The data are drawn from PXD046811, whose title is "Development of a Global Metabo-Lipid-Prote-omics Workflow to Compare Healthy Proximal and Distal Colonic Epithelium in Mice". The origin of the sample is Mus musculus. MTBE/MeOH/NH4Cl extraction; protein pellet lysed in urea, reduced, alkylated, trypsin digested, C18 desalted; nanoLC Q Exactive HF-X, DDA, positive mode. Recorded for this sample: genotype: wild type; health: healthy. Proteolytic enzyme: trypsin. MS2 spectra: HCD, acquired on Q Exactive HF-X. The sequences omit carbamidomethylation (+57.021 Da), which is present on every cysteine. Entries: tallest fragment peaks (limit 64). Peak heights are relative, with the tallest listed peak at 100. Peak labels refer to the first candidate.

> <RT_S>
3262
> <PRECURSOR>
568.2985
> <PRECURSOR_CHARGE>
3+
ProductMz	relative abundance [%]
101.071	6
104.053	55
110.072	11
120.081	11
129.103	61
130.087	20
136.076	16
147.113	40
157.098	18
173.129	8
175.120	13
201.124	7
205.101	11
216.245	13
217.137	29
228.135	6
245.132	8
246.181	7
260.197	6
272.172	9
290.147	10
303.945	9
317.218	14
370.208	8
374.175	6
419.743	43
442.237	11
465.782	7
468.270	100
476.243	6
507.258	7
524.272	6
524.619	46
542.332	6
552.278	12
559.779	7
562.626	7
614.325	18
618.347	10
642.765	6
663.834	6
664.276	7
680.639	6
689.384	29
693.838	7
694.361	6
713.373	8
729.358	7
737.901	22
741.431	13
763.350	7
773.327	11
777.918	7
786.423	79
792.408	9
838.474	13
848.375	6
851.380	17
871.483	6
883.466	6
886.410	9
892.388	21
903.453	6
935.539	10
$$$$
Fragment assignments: immonium M (104.053); y1-H2O (129.103); y1-NH3 (130.087); y1 (147.113); y2 (246.181); y3 (317.218); y9++ (465.782); y15+++ (524.619); prec-NH3+++ (562.626); y6 (618.347); y7 (689.384); b13++ (693.838); b14++ (729.358); y14++ (737.901); b7 (773.327); y15-NH3++ (777.918); y15++ (786.423); b8 (886.410)
Call: MPSGRDELKASVDAVK (confidence 0.99)
Chemical formula: C71H123N21O25S
Calculated monoisotopic mass: 1701.8720 Da